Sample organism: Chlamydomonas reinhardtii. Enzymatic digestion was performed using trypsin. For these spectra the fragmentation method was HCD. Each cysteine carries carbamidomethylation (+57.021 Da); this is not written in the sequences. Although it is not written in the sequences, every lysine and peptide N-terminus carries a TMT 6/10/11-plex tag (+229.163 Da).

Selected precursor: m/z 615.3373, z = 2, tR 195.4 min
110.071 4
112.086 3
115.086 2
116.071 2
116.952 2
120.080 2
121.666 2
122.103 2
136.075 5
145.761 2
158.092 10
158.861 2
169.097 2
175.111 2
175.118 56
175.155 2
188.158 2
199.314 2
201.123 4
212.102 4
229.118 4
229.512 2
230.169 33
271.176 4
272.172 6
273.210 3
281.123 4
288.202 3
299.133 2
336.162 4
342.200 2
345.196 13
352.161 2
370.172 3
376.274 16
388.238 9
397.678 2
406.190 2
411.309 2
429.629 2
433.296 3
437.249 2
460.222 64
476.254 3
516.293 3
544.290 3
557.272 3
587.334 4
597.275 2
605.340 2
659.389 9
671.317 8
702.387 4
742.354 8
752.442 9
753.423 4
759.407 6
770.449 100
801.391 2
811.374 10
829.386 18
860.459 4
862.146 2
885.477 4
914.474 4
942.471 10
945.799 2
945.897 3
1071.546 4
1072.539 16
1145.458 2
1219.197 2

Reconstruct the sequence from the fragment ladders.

The neutral mass is 1228.660 Da for the 2+ precursor at m/z 615.3373.

y ladder, read from the C-terminal end, beginning with water plus a proton (19.018):
y1 175.118: +156.100 = R
y2 288.202: +113.084 = L/I
y 770.449: +482.247 = a gap (residues unknown)
y 885.477: +115.028 = D
Taking the last y ion from MH+ leaves 344.19 = D with the terminal +229.16

We read the b series from the N-terminus, starting from a proton (1.007):
b1 345.196: +344.189 = D with the terminal +229.16
b2 460.222: +115.026 = D
b3 557.272: +97.050 = P
b4 671.317: +114.045 = N
b5 742.354: +71.037 = A
b6 829.386: +87.032 = S
b7 942.471: +113.085 = L/I
The gap from the last b ion to the whole peptide (MH+, less water) is 269.19, which corresponds to a gap that could be L/I + R

Answer: the peptide is DDPNASLLR, with calculated mass 1228.661 Da. The steps do not tell L from I, so the letters chosen there are not shown by the ladders.

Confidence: 99%
Explained peaks:
770.449 y7
460.222 b2
175.118 y1
230.169 intact tag
829.386 b6
345.196 b1
942.471 b7
811.374 b6-H2O
158.092 y1-NH3
752.442 y7-H2O
742.354 b5
671.317 b4
885.477 y8
914.474 a7
271.176 y2-NH3
201.123 int(SL)
212.102 int(PN)
753.423 y7-NH3
370.172 int(PNAS)
112.086 imm(R-NH3)
288.202 y2
557.272 b3
801.391 a6